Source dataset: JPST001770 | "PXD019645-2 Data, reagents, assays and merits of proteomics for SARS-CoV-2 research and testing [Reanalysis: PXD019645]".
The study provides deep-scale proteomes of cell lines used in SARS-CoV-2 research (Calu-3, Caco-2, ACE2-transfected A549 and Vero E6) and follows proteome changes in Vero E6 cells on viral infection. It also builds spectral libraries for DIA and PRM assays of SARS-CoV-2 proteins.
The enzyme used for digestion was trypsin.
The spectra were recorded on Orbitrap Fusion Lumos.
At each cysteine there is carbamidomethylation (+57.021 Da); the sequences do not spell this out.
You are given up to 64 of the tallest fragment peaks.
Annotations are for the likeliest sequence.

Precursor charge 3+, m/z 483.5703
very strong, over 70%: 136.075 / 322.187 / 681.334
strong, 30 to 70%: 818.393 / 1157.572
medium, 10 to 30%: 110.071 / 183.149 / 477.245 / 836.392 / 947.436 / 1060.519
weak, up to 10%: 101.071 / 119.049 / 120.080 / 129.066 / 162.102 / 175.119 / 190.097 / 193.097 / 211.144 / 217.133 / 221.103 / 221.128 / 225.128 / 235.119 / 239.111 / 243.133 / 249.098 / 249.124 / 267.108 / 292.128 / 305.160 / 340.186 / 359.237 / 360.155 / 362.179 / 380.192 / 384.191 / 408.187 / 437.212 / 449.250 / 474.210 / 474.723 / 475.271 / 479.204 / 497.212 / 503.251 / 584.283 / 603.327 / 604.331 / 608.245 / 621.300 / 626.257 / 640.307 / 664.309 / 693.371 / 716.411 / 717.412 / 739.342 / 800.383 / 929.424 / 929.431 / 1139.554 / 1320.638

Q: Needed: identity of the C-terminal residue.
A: Residue: arginine (R).

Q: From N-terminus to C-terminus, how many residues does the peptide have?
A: 12 residues.

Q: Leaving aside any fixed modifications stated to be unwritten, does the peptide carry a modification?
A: No modifications to list.

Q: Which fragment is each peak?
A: y1 +R = 175.12, y2 +F = 322.19, y3 +D = 437.21, y4 +F = 584.28, y5 +P = 681.33, y6 +H = 818.39, y7 +E = 947.44, y8 +L = 1060.52, y9 +P = 1157.57, y10 +Y = 1320.64, b2 +AG = 129.07, b3 +Y = 292.13, y2-17 = 305.16, y5-17 = 664.31, y6-18 = 800.38, y7-18 = 929.42, y9-18 = 1139.55, a2 = 101.07, internal-PL-28 = 183.15, internal-PL = 211.14, internal-HP = 235.12, internal-EH-28 = 239.11, internal-LE = 243.13, internal-EH-18 = 249.10, internal-EH = 267.11, internal-PLE = 340.19, internal-PFD = 360.16, internal-LEH-18 = 362.18, internal-LEH = 380.19, internal-PLEH = 477.25, internal-HPFD = 497.21, internal-YPLE = 503.25, imm. H = 110.07, imm. F = 120.08, imm. Y = 136.08

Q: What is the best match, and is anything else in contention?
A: AGYPLEHPFDFR
How sure: 99%